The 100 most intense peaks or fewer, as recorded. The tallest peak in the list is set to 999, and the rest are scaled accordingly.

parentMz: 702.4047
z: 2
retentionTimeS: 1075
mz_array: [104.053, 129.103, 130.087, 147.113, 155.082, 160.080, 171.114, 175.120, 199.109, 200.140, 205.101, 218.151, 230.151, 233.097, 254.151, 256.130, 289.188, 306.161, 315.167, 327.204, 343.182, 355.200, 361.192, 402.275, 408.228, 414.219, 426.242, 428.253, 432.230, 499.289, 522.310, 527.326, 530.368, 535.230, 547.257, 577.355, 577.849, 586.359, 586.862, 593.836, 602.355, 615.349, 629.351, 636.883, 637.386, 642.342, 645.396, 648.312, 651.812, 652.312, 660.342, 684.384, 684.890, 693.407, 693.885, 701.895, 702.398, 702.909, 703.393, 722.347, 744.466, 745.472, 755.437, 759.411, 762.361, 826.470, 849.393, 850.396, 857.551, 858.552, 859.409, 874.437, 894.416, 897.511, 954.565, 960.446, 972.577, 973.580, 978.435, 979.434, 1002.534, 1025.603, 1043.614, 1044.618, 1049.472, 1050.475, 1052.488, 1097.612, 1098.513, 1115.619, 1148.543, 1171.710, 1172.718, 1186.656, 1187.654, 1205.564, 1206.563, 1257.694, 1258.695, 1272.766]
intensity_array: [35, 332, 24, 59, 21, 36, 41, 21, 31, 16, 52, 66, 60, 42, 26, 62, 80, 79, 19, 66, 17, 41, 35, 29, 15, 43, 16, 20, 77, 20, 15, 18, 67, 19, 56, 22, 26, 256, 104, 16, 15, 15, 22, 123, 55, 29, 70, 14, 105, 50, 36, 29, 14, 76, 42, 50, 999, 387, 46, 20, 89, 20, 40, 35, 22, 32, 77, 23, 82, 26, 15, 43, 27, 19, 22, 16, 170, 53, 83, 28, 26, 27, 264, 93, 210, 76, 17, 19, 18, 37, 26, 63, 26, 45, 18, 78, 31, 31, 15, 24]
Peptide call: MTKADLVDKIAAK 99%
Monoisotopic mass: 1402.7854 Da
Backbone bonds with an ion: 12 of 12
Protein: DNA-binding protein HU (hup-3, Q72B43)
Observed mass: 1402.795 Da
Order not fixed by the main ion series: none
Identified fragments: y1-H2O 129.103, y10 1043.614, y11++ 586.359, y9 972.577, y12++ 636.883, y11++ isotope 586.862, y10 isotope 1044.618, y7 744.466, y8 857.551, y3 289.188, b4 432.230, y6 645.396, y5 530.368, y2 218.151, y11 1171.710, internal TK 230.151, y1 147.113, b5 547.257, y12++ isotope 637.386, y9 isotope 973.580, a2 205.101, b11 1186.656, b4-H2O 414.219, b8 874.437, b2 233.097, precursor-NH3++ 693.885, b10 1115.619, b6 660.342, b3 361.192, Imm-M 104.053, b7 759.411, b12 1257.694, y4 402.275, y10-H2O 1025.603, b9 1002.534, y11-NH3++ 577.849, y8 isotope 858.552, y11 isotope 1172.718, y1-NH3 130.087, y12 1272.766, y11-H2O++ 577.355, y9-H2O 954.565, b12++ 629.351, internal KADL 428.253, y7 isotope 745.472, b10-H2O 1097.612, internal KAD 315.167, b11 isotope 1187.654, b3-H2O 343.182, b11++ 593.836, y2-H2O 200.140, b12 isotope 1258.695, y10++ 522.310
Further peaks fit a co-eluting peptide: TPGVAESNINDMR, 2+, precursor 702.34. Ions: y1 175.120, b2 199.109, b3 256.130, y2 306.161, b4 355.200, y4 535.230, y5 648.312, y6 762.361, y7 849.393, y8 978.435, y9 1049.472, b11 1098.513, y10 1148.543, y11 1205.564

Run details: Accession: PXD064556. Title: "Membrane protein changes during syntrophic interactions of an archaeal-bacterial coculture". Species in the dataset: Nitratidesulfovibrio vulgaris str. Hildenborough and Methanococcus maripaludis S2. The sample: material: whole cells; medium: CCMA medium, anaerobic, 37 °C; time: stationary phase. Proteolysis: trypsin. The fragmentation method was HCD, and the measurements were made on Orbitrap Exploris 480.